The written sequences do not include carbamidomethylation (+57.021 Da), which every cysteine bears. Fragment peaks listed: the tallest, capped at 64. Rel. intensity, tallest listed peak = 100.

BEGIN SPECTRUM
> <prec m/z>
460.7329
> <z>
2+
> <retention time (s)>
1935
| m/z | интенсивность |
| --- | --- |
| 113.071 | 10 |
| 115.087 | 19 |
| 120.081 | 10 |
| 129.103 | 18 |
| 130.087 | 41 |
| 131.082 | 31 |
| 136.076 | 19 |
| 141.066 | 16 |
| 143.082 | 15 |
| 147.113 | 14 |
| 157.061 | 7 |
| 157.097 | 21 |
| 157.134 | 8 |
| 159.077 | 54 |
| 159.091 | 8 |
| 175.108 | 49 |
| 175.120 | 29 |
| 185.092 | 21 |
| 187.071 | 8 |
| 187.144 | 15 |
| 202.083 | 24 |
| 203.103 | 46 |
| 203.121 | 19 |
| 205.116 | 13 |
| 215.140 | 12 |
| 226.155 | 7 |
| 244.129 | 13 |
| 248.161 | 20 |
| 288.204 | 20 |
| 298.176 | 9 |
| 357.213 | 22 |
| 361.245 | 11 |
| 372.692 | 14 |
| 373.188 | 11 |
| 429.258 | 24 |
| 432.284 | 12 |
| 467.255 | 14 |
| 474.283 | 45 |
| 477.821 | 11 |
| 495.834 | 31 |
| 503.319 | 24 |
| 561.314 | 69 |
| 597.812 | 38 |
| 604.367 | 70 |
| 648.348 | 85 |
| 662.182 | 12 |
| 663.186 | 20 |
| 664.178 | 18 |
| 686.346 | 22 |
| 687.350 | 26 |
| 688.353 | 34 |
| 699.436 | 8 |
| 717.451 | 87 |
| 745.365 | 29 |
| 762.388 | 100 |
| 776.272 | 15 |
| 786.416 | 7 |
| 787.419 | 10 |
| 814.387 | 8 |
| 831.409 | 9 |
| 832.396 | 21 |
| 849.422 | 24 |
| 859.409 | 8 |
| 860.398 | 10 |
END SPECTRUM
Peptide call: ASNSSWLR
Confidence in the match: 0.99
Mods: none
Chemical formula: C39H61N13O13
Calculated monoisotopic mass: 919.4512 Da
Backbone bonds with an ion: 7 of 7
Source protein: Prostaglandin-H2 D-isomerase (PTGDS, P41222)
Location: 49-56
Organism: Homo sapiens
Observed mass: 919.451 Da
Residues whose order the peaks leave open: none
Fragment assignments: 175.120 -> y1; 288.204 -> y2; 474.283 -> y3; 561.314 -> y4; 648.348 -> y5; 762.388 -> y6; 849.422 -> y7; 159.077 -> b2; 745.365 -> y6-NH3; 372.692 -> y6-H2O 2+; 373.188 -> y6-NH3 2+; 831.409 -> y7-H2O; 832.396 -> y7-NH3; 141.066 -> b2-H2O; 131.082 -> a2; 159.091 -> Imm-W

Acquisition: Species: Homo sapiens. The technique used to fragment the peptides was HCD.